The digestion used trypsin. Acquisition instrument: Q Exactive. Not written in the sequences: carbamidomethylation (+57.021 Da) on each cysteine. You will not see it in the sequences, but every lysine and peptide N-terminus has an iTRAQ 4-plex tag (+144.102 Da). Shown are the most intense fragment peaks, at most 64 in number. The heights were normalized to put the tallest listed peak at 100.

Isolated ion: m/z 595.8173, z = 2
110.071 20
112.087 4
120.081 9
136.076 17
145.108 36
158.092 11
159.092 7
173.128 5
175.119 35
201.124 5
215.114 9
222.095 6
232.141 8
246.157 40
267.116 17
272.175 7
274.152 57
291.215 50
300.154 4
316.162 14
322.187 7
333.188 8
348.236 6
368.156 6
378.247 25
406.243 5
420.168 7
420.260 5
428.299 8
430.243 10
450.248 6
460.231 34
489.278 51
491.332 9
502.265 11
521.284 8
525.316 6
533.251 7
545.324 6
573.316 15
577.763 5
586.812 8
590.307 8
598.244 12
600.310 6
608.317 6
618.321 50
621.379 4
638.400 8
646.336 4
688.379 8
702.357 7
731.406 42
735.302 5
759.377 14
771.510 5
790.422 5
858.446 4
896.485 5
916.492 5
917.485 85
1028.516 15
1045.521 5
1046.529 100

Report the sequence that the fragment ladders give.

Precursor record: m/z 595.8173 | charge 2+ | neutral mass 1189.620 Da.

y ions in order from the C-terminus, measured from water plus a proton (19.018):
y1 175.119: +156.101 = R
y2 232.141: +57.022 = G
y3 333.188: +101.047 = T
y? 489.278: +156.090 = a gap, perhaps R, or G + V
y? 618.321: +129.043 = E
y? 731.406: +113.085 = L/I
y? 917.485: +186.079 = W
Going from the last y ion to the whole peptide (MH+): 273.14 = E with the terminal +144.10

In the b series, reading runs from the N-terminus and begins at a proton (1.007):
b1 274.152: +273.145 = E with the terminal +144.10
b2 460.231: +186.079 = W
b3 573.316: +113.085 = L/I
b4 702.357: +129.041 = E
b5 759.377: +57.020 = G
b6 858.446: +99.069 = V
Last b ion to whole peptide (MH+, less water): 314.17 = an unassigned stretch

The peptide in the match is EWIEGVTGR, at 1189.621 Da by calculation. The ladders do not distinguish L from I.

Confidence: secure
Matched peaks: Imm-R-NH3 = 112.087, cleaved tag = 145.108, y(1)-NH3 = 158.092, Imm-W = 159.092, int(VT-CO) = 173.128, y(1) = 175.119, int(VT) = 201.124, y(2)-NH3 = 215.114, y(2) = 232.141, a(1) = 246.157, b(1) = 274.152, int(IEG) = 300.154, y(3)-NH3 = 316.162, y(3) = 333.188, b(2) = 460.231, y(5) = 489.278, a(3) = 545.324, b(3) = 573.316, p-H2O 2+ = 586.812, y(6)-H2O = 600.310, y(6) = 618.321, b(4) = 702.357, y(7) = 731.406, b(5) = 759.377, b(6) = 858.446, y(8) = 917.485